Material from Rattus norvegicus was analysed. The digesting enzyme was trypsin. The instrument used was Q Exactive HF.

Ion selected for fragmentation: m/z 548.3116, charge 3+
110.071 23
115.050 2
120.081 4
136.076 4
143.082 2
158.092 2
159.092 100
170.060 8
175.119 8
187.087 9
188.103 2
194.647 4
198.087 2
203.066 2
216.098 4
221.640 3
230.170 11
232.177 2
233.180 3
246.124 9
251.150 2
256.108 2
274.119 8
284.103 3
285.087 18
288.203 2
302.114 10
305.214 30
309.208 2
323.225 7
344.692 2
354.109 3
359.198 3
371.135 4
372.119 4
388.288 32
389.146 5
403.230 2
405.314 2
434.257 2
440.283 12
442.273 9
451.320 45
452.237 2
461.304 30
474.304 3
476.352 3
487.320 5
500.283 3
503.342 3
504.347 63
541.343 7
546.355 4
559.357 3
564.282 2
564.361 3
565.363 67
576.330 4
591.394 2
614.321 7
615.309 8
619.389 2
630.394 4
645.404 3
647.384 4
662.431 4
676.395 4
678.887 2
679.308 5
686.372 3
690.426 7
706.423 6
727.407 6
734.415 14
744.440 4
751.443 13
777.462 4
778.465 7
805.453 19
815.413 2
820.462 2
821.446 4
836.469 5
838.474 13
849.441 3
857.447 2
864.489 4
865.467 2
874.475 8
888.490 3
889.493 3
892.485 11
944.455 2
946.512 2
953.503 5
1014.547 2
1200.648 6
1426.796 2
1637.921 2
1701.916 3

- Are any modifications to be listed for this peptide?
  Yes, specifically a TMTpro tag on K2 and a TMTpro tag on K8.

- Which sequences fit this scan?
  AK[TMTpro]WDSWNK[TMTpro] - very strong, 99%

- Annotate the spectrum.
  159.092 [imm W] | 565.363 [y2] | 504.347 [b2] | 451.320 [y1] | 305.214 [intact tag] | 805.453 [b4] | 734.415 [y3-NH3] | 838.474 [y4] | 751.443 [y3] | 892.485 [b5] | 302.114 [int WD] | 246.124 [int SW-CO] | 874.475 [b5-H2O] | 274.119 [int SW] | 690.426 [b3] | 487.320 [b2-NH3] | 953.503 [y5] | 389.146 [int WDS] | 864.489 [a5] | 662.431 [a3] | 371.135 [int WDS-H2O] | 777.462 [a4] | 821.446 [y4-NH3] | 476.352 [a2] | 203.066 [int DS] | 403.230 [b4++] | 619.389 [int K[TMTpro]W] | 591.394 [int K[TMTpro]W-CO] | 256.108 [int SW-H2O] | 820.462 [y4-H2O]

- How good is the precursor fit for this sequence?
  The error is +0.3 ppm relative to the theoretical m/z of 548.3114.

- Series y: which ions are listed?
  y1, y2, y3, y4 and y5.

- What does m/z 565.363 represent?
  The ion observed at m/z 565.363 is y2. It represents the last 2 residues (NK), charge 1+.

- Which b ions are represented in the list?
  b2, b3, b4 and b5.